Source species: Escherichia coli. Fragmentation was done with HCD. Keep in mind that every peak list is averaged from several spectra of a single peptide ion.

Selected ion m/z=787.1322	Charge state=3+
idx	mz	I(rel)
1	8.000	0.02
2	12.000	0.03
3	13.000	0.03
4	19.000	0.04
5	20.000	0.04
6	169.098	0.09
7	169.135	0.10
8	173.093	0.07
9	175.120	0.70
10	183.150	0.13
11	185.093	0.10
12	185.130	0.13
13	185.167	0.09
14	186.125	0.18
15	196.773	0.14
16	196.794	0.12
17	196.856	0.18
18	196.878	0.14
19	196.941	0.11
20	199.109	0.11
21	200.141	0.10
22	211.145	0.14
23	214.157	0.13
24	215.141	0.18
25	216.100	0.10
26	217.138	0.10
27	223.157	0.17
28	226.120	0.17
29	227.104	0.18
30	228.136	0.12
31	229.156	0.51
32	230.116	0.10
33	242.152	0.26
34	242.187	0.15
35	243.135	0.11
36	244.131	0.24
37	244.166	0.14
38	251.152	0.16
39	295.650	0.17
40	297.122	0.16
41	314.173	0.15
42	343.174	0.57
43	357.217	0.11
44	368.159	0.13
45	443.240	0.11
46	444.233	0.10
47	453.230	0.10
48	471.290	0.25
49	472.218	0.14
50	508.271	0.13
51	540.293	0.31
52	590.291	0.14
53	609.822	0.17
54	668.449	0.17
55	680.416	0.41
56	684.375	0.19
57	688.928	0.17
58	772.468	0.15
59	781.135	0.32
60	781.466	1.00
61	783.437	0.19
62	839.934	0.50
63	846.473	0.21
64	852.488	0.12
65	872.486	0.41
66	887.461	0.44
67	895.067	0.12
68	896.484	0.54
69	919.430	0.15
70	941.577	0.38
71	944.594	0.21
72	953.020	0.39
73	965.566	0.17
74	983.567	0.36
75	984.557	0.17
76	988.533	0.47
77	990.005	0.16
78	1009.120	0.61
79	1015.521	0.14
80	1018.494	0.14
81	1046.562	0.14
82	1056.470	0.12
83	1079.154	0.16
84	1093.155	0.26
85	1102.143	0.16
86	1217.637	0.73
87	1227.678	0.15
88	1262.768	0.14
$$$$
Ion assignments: 175.120 [y1], 343.174 [b3], 472.218 [b4], 668.449 [y6], 680.416 [y13-17^2], 684.375 [b6], 688.928 [y13^2], 781.135 [parent-18^3], 781.466 [parent-17^3], 783.437 [b7], 846.473 [b16^2], 895.067 [y17^2], 944.594 [y18^2], 965.566 [b9-18], 983.567 [b9], 984.557 [b9+i], 1009.120 [y19^2], 1093.155 [b21^2], 1102.143 [y21^2], 1262.768 [y12-17]
Call: RADEVIVLSPPTVASRPIIGIR
Probability: 0.90
Other possibilities: -
Calculated monoisotopic mass: 2358.3747 Da; Share of listed intensity explained: 34%; Cleavages seen: 9 of 21; Order taken from the database: A2-D3, L8-S9, P10-R16, P17-I21